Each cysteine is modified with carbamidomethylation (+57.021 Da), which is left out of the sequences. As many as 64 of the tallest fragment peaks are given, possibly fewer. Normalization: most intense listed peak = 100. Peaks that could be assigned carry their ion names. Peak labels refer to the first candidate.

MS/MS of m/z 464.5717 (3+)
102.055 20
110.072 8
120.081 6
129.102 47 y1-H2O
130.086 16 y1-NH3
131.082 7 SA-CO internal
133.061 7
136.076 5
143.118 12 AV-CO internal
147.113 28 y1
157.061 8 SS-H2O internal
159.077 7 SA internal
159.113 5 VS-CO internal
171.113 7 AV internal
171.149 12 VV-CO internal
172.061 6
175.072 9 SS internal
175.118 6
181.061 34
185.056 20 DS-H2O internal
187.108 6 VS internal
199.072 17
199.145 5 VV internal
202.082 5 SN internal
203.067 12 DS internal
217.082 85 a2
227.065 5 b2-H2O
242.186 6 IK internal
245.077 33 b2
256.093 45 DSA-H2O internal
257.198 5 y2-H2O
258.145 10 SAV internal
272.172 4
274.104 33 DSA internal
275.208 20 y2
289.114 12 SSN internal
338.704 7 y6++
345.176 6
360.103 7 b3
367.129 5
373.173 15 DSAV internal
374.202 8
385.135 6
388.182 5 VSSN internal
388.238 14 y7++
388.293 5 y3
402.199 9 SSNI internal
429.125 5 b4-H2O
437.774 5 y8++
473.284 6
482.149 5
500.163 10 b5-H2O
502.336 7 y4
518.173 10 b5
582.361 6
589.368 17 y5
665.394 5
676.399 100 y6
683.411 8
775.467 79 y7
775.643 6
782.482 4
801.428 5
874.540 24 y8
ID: DQ[Deamidated]DSAVVSSNIKK
Chance of being right: 0.98
Precursor mass error: -0.5 ppm
Share of listed intensity explained: 81%
Backbone bonds with an ion: 10 of 12
Protein: Cytochrome b-c1 complex subunit 2, mitochondrial (QCR2, P07257)
Taxon: Saccharomyces cerevisiae
Neutral mass: 1390.693 Da
Order not fixed by the main ion series: D1-Q2, S4-A5

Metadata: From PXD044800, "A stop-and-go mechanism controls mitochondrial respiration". Species sampled: Saccharomyces cerevisiae. Conditions of this sample: material: mitochondria. Digestion of the proteins employed trypsin. MS used: Orbitrap Exploris 480.